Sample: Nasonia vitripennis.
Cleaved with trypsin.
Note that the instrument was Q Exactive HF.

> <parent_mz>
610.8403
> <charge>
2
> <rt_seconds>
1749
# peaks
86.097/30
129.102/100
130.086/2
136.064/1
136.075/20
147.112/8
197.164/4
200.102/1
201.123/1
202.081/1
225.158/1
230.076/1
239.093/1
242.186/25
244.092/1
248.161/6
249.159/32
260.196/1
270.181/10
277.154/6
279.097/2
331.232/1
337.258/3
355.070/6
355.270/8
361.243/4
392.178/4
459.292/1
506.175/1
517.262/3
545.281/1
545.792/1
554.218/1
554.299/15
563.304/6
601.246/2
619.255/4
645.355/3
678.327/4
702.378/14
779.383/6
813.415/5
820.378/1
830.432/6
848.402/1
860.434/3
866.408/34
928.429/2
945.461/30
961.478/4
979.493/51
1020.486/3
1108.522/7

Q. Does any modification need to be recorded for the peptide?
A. No, none.

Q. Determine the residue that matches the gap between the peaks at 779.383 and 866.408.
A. The separation is 87.025, consistent with serine (S) at residue mass 87.032.

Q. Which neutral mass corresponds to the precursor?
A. 1219.666 Da, obtained as 2 × (m/z − 1.00728).

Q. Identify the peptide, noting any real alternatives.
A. {"IKISTDSDITK": "99%"}

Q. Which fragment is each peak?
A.
- 86.097: immonium L/I
- 129.102: y1-18
- 130.086: y1-17
- 147.112: y1
- 201.123: internal-IS
- 225.158: b2-17
- 242.186: b2
- 248.161: y2
- 337.258: b3-18
- 355.270: b3
- 361.243: y3
- 554.299: y10(2+)
- 563.304: y5
- 678.327: y6
- 779.383: y7
- 848.402: y8-18
- 860.434: b8
- 866.408: y8
- 961.478: y9-18
- 979.493: y9
Looks chimeric with: IYDQGGEQALK [z=2] - y2 260.196, b2 277.154, y3 331.232, b3 392.178, y4 459.292, y6 645.355, y7 702.378, y8 830.432, y9 945.461, y10 1108.522